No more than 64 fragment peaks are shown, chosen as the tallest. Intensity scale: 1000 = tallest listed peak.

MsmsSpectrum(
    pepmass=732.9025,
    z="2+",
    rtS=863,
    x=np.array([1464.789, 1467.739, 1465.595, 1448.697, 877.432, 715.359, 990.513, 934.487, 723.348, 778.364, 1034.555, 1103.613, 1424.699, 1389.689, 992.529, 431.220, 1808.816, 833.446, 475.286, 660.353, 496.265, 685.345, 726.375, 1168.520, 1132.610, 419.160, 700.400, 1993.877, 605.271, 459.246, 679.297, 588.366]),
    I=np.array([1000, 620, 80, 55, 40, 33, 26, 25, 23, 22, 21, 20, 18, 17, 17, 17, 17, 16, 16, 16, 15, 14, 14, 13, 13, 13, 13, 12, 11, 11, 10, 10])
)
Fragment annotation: 475.29 y4, 588.37 y5, 679.30 b5, 778.36 b6, 877.43 b7, 990.51 b8, 1464.79 precursor
Suggested sequence: RAYQC(cam)VVLLQSK
ID confidence: 0.90
Calculated mass: 1463.7919 Da
Mass error: -1.0 ppm
Share of listed intensity explained: 50%
Bonds covered: 4 of 11
Organism: Mus musculus
Order not fixed by the main ion series: R1-C5, L9-K12

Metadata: Species of origin: Mus musculus. Protein digestion was performed with trypsin. Run on timsTOF Pro.